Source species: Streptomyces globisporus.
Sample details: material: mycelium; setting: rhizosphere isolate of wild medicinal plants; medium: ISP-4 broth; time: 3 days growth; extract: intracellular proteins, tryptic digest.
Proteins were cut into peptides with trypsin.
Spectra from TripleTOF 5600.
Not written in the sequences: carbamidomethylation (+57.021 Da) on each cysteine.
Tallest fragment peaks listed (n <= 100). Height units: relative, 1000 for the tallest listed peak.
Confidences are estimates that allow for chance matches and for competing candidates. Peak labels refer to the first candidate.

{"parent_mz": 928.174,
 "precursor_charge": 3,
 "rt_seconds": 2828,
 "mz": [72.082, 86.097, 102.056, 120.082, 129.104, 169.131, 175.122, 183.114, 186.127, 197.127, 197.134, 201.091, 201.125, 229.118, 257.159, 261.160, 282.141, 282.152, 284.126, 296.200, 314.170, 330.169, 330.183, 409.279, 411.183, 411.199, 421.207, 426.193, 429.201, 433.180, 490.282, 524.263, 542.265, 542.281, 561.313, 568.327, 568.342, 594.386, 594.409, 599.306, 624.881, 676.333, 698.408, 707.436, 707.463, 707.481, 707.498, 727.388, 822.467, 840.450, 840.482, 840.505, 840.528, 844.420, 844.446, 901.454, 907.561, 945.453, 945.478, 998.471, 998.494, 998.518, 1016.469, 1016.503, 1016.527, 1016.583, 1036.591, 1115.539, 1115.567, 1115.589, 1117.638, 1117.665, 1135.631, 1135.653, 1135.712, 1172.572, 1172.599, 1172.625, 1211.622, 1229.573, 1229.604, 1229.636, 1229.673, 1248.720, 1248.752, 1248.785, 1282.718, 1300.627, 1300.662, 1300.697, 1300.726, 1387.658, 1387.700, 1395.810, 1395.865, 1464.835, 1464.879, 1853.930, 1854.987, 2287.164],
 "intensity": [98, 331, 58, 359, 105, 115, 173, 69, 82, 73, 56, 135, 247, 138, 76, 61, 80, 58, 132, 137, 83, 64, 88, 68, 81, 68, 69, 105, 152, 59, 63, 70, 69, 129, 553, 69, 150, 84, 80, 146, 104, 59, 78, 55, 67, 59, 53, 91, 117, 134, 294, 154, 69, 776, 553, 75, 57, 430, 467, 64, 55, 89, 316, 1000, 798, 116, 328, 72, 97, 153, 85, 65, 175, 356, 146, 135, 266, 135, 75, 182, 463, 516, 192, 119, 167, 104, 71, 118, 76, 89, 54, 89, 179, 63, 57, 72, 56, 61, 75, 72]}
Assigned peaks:
- 175.12: y1
- 490.28: y4
- 561.31: y5
- 676.33: y6
- 844.45: y8
- 945.48: y9
- 1016.53: y10
- 1115.59: y11
- 1172.60: y12
- 1229.64: y13
- 1300.66: y14
- 1387.70: y15
- 229.12: b2
- 429.20: b4
- 542.28: b5
- 599.31: b6
- 727.39: b7
- 840.48: b8
- 1036.59: b10
- 1135.65: b11
- 568.34: b11^2+
- 1248.75: b12
- 624.88: b12^2+
- 1395.81: b13
- 698.41: b13^2+
- 330.17: y6-NH3^2+
- 998.52: y10-H2O
- 1211.62: y13-H2O
- 282.14: b3-H2O
- 411.18: b4-H2O
- 524.26: b5-H2O
- 822.47: b8-H2O
- 1117.67: b11-H2O
- 1464.84: b14-H2O
- 102.06: a1
- 201.13: a2
- 197.13: int PV
- 261.16: int LF
- 284.13: int PAD
- 314.17: int AEL
- 409.28: int LPVV
- 72.08: immonium V
- 86.10: immonium L/I
- 120.08: immonium F
Matches:
- EVAELGKLPVVLFSAGGVATPADAALMR 0.99
PTMs: none
Elemental formula: C125H208N32O37S
Monoisotopic mass: 2781.5099 Da
Explained intensity: 52%
Cleavages seen: 21 of 27
Protein match: Pyridoxal 5'-phosphate synthase subunit PdxS (pdxS, A0ABN8V912)
Location: 210-237
Species: Streptomyces globisporus
Neutral mass: 2781.500 Da